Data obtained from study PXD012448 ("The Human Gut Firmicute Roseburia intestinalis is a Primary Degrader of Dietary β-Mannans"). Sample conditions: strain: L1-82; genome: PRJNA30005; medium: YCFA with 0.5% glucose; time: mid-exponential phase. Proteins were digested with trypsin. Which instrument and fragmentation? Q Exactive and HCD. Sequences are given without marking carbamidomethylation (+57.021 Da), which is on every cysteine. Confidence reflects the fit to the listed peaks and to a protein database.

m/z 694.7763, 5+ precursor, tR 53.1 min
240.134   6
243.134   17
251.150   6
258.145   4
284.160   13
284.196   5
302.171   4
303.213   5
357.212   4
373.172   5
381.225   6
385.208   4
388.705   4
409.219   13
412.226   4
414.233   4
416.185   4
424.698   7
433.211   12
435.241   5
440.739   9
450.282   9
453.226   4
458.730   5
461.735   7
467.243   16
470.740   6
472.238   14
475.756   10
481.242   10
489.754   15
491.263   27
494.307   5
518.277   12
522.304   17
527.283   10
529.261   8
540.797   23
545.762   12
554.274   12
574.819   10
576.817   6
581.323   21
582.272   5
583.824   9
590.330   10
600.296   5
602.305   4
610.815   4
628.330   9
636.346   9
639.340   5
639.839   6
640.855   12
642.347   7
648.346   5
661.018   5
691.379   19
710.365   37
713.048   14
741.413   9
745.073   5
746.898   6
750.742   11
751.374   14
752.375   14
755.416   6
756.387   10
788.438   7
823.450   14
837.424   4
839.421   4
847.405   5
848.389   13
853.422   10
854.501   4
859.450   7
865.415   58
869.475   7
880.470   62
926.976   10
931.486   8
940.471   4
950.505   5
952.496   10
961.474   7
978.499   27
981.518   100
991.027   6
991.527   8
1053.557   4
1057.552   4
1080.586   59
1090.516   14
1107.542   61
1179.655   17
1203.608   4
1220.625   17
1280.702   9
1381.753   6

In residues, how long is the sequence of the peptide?
It contains 31 residues.

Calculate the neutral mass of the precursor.
With 1.00728 as the proton mass, (m/z − 1.00728) × 5 = 3468.845 Da.

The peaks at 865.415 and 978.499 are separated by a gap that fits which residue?
The gap amounts to 113.084; the matching residue is leucine or isoleucine (L/I) at residue mass 113.084.

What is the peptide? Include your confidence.
1. GTLHLNDNLEILGVKEDVQTTVVTGIEMFRK, 99%

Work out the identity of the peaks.
240.134 is internal KE-H2O, 243.134 is internal LE, 251.150 is internal LH, 258.145 is internal KE, 284.160 is internal TTV-H2O, 284.196 is internal ILG, 302.171 is internal TTV, 303.213 is y2, 357.212 is internal VKE, 373.172 is internal KED, 381.225 is a4, 409.219 is b4, 412.226 is y6^2+, 414.233 is internal GVKE, 424.698 is b8-NH3^2+, 433.211 is b8^2+, 440.739 is y7^2+, 450.282 is y3, 472.238 is internal VKED, 481.242 is b9-NH3^2+, 489.754 is b9^2+, 491.263 is y8^2+, 494.307 is a5, 522.304 is b5, 540.797 is y9^2+, 545.762 is b10-NH3^2+, 554.274 is b10^2+, 581.323 is y4, 590.330 is y10^2+, 602.305 is b11-NH3^2+, 610.815 is b11^2+, 636.346 is b6, 640.855 is y11^2+, 661.018 is y17^3+, 691.379 is y12^2+, 710.365 is y5, 713.048 is y19^3+, 746.898 is y13-NH3^2+, 750.742 is y20^3+, 751.374 is b7, 788.438 is y21^3+, 823.450 is y6, 837.424 is a8, 847.405 is b8-H2O, 848.389 is b8-NH3, 865.415 is b8, 880.470 is y7, 926.976 is y16^2+, 931.486 is b17^2+, 950.505 is a9, 961.474 is b9-NH3, 978.499 is b9, 981.518 is y8, 991.027 is y17^2+, 991.527 is y17^2+ iso1, 1080.586 is y9, 1090.516 is b10-NH3, 1107.542 is b10, 1179.655 is y10, 1203.608 is b11-NH3, 1220.625 is b11, 1280.702 is y11, 1381.753 is y12

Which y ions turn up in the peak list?
y2, y3, y4, y5, y6, y7, y8, y9, y10, y11, y12, y16, y17, y19, y20 and y21.

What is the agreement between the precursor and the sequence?
Calculation gives m/z 694.7730, hence an error of +4.7 ppm.

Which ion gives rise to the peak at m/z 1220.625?
The peak at m/z 1220.625 is the ion b11, which here means the first 11 residues (GTLHLNDNLEI), charge 1+.